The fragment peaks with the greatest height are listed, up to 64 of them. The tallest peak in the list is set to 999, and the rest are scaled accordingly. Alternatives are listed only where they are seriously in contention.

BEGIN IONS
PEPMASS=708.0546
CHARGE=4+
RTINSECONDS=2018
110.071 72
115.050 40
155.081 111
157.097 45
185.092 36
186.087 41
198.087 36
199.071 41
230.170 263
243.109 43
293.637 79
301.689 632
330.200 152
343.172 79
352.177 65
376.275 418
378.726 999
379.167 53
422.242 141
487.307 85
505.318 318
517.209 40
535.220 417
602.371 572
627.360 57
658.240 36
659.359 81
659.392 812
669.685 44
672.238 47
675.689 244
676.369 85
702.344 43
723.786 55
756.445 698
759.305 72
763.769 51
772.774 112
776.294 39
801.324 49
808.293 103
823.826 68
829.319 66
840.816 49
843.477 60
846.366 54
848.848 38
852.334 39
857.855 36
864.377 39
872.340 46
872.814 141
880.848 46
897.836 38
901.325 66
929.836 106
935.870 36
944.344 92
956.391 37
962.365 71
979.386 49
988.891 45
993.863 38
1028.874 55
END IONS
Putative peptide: [+229.1629]-C[+45.9877]SS[+79.9663]PVDM[+15.9949]DHSNAEGGQSPGPEK[+229.1629] (confidence 0.85) or [+229.1629]-C[+45.9877]S[+79.9663]SPVDM[+15.9949]DHSNAEGGQSPGPEK[+229.1629] (confidence 0.10)
The doubt is over which residue is modified.
PTMs: a TMT 6/10/11-plex tag on the N-terminus, methylthio (MMTS) blocking on C1, phosphorylation on S3, oxidation on M7 and a TMT 6/10/11-plex tag on K22 | Theoretical neutral mass: 2828.1858 Da | Precursor error: +1.2 ppm | Taxon: Mus musculus | Precursor neutral mass: 2828.189 Da | Residues whose order the peaks leave open: S2-V5, M7-H9, S10-N11
Ions assigned (best match): {"110.071": "Imm-H", "115.050": "int GG", "155.081": "int PG", "157.097": "int SP-CO", "185.092": "int SP", "186.087": "int NA", "230.170": "whole tag", "243.109": "int GGQ", "301.689": "y3++", "330.200": "y4++", "376.275": "y1", "378.726": "y5++", "379.167": "b1", "422.242": "y6++", "487.307": "y2-H2O", "505.318": "y2", "535.220": "b3-H3PO4", "602.371": "y3", "659.392": "y4", "672.238": "b9++", "723.786": "b11-H3PO4++", "756.445": "y5", "759.305": "b12-H3PO4++", "763.769": "b11-H2O++", "772.774": "b11++", "801.324": "a5", "808.293": "b12++", "823.826": "b13-H3PO4++", "829.319": "b5", "843.477": "y6", "846.366": "b6-H3PO4", "852.334": "b14-H3PO4++", "872.814": "b13++", "880.848": "b15-H3PO4++", "901.325": "b14++", "929.836": "b15++", "944.344": "b6", "993.863": "b16++", "1028.874": "b17-NH3++"}

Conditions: Taxonomy: Mus musculus. Recorded for this sample: strain: C57BL/6J; material: quadriceps muscle; extract: TiO2 phosphopeptide enrichment (acetyl-lysine flow-through); sex: female; mixed groups: young, aged, aged + Corylin, pooled reference. The digesting enzyme was trypsin. Acquisition instrument: Orbitrap Fusion Lumos.